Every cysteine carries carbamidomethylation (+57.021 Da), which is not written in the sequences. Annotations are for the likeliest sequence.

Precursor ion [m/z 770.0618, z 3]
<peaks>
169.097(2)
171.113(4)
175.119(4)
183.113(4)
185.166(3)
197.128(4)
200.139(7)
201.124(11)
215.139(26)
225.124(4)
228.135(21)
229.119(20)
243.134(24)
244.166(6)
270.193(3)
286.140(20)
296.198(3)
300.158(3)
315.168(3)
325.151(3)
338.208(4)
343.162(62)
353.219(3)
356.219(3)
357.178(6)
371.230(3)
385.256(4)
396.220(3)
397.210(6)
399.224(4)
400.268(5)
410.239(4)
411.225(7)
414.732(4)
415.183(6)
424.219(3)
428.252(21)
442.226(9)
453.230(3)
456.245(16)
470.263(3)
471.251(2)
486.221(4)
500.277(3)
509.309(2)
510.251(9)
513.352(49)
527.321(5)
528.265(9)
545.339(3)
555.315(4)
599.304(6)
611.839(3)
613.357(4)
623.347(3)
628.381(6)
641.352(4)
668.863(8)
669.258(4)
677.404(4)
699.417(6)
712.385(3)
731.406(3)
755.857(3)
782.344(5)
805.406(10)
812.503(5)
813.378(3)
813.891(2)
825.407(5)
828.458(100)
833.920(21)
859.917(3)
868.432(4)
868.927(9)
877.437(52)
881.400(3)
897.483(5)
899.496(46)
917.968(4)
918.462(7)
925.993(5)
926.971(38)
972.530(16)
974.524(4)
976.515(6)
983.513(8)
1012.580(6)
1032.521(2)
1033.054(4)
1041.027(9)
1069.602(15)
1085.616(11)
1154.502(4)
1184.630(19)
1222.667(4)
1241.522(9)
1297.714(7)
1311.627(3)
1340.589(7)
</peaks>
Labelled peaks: y_2 244.166, y_3 400.268, y_4 513.352, y_5 628.381, y_6 699.417, y_7 812.503, y_8 972.530, y_9 1085.616, y_10 1222.667, y_10++ 611.839, y_11++ 668.863, y_14++ 805.406, y_15++ 833.920, y_16++ 877.437, y_17++ 926.971, y_18++ 983.513, y_19++ 1041.027, b_3 228.135, b_4 343.162, b_5 456.245, b_6 555.315, y_15-NH3++ 825.407, y_16-H2O++ 868.432, y_16-NH3++ 868.927, y_17-H2O++ 917.968, y_17-NH3++ 918.462, y_19-NH3++ 1032.521, b_4-H2O 325.151, a_3 200.139, a_4 315.168, a_5 428.252, a_6 527.321, int(GI) 171.113, int(ID-CO) 201.124, int(ID) 229.119, int(LR) 270.193, int(GID) 286.140, int(LAD) 300.158, int(GIDI) 399.224
Top hit: GGIDIVSGGTDNHLCLADLRPK (99%)
Mods: only the fixed ones; Chemical formula: C97H162N30O33S; Mass error: -0.2 ppm; Cleavages seen: 16 of 21; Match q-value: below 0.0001; Protein's organism: Paracoccus denitrificans; Residues whose order the peaks leave open: G1-I3, G9-D11, P21-K22
Probably mixed in: EILDGLAPGETVVAR/2 at m/z 770.42, with y_1 175.119, b_2 243.134, b_3 356.219, b_5 528.265, y_5 545.339, b_6 641.352, b_7 712.385, y_7 731.406, y_8 828.458, y_9 899.496, y_10 1012.580, y_11 1069.602, y_12 1184.630, y_13 1297.714

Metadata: Source organism: Paracoccus denitrificans PD1222. The protease here was trypsin. Note that the instrument was Q Exactive.